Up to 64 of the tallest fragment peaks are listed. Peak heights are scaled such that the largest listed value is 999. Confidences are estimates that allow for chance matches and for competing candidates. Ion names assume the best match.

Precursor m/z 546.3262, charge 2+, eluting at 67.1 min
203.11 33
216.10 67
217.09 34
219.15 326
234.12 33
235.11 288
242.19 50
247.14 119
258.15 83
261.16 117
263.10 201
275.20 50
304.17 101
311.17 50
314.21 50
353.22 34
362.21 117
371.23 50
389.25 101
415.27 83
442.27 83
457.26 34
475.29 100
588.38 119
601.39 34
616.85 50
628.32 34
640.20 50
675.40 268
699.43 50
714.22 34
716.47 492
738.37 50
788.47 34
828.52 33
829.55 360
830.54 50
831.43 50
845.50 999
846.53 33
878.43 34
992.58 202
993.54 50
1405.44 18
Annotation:
y8	845.50
a2	219.15
y6	675.40
y9	992.58
b2	247.14
y5	588.38
y2	261.16
y3	362.21
b3	304.17
y4	475.29
internal-LITN	442.27
internal-GLSL	371.23
Potential peptides:
1. VFGLSLITNK - 99%
PTMs: none
Molecular formula: C51H86N12O14
Monoisotopic mass: 1090.6386 Da
Mass error: -0.7 ppm
Bond coverage: 8 of 9
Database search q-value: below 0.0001
Neutral mass: 1090.638 Da
Order not fixed by the main ion series: N9-K10

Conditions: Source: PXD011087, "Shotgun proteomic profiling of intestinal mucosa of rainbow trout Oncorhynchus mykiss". Source organism: Oncorhynchus mykiss. Posterior intestinal mucosa scraped, pooled from 3 fish, lysed in urea/thiourea/CHAPS buffer, FASP digestion with trypsin/Lys-C, iRT peptides spiked; microflow C18 LC on TripleTOF 5600+, information-dependent acquisition (Top-40) for library, SWATH for quantification. Experimental condition: material: posterior intestinal mucosa; treatment: Yersinia ruckeri biotype 1 (CSF007-82) bath exposure; time: 3 days post exposure; extract: FASP tryptic digest. Protease for the digest: trypsin. Instrument = TripleTOF 5600.